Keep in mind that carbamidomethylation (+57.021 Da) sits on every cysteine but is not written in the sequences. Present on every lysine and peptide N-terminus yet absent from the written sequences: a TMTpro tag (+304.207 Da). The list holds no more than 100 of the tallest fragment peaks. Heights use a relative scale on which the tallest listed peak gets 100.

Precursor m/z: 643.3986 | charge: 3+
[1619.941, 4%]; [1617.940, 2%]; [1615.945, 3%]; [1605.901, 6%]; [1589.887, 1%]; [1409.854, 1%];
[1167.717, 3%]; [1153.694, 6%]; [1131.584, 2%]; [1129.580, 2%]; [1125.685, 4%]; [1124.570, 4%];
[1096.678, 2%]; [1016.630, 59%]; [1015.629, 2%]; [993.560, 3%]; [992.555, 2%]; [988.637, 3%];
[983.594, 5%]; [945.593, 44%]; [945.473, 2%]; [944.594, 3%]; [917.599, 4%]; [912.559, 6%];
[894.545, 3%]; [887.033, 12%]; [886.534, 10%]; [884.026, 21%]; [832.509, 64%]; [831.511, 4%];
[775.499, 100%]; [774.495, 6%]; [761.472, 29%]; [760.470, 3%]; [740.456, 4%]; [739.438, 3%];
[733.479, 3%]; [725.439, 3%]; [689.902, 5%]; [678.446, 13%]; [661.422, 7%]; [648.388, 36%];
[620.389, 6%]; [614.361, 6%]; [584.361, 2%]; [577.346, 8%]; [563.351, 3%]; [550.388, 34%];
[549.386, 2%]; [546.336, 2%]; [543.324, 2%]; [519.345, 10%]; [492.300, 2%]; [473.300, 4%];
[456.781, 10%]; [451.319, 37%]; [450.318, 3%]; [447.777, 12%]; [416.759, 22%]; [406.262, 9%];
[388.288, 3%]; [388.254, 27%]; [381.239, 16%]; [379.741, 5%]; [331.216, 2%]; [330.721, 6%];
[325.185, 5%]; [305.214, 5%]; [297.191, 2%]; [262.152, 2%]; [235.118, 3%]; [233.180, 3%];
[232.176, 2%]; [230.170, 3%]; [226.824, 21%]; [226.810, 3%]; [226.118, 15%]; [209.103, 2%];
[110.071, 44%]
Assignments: 110.071 -> imm(H), 209.103 -> internal AH, 226.118 -> internal PQ, 235.118 -> internal HP, 305.214 -> tag ion, 325.185 -> internal PQV, 331.216 -> y3-NH3++, 379.741 -> y4-NH3++, 388.254 -> y4++, 406.262 -> b1, 451.319 -> y1, 456.781 -> y5++, 492.300 -> y6++, 519.345 -> b2, 550.388 -> y2, 577.346 -> b8++, 584.361 -> y8++, 620.389 -> a3, 648.388 -> b3, 661.422 -> y3-NH3, 678.446 -> y3, 689.902 -> b10++, 733.479 -> a4, 739.438 -> b11++, 761.472 -> b4, 775.499 -> y4, 832.509 -> b5, 912.559 -> y5, 917.599 -> a6, 945.593 -> b6, 983.594 -> y6, 988.637 -> a7, 1016.630 -> b7, 1096.678 -> y7, 1153.694 -> b8, 1167.717 -> y8, 1409.854 -> y10
Likeliest peptide: TIEIALAHPQVK [near certain, 99%]
Modifications: only the fixed ones
Theoretical neutral mass: 1927.1752 Da
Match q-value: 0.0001
Protein match: Putative disulphide-isomerase (Bd1341, Q6MNB8)
Protein positions: 528-539
Protein's organism: Bdellovibrio bacteriovorus
Measured neutral mass: 1927.174 Da
Order not shown by the fragments: none

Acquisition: The sample was sourced from Bdellovibrio bacteriovorus HD100. Sample details: strain: HD100 and K-12 MG1655; material: cell pellet; genotype: wild type; medium: Ca/HEPES buffer. Proteins were subjected to digestion with trypsin. The instrument used was Orbitrap Fusion Lumos.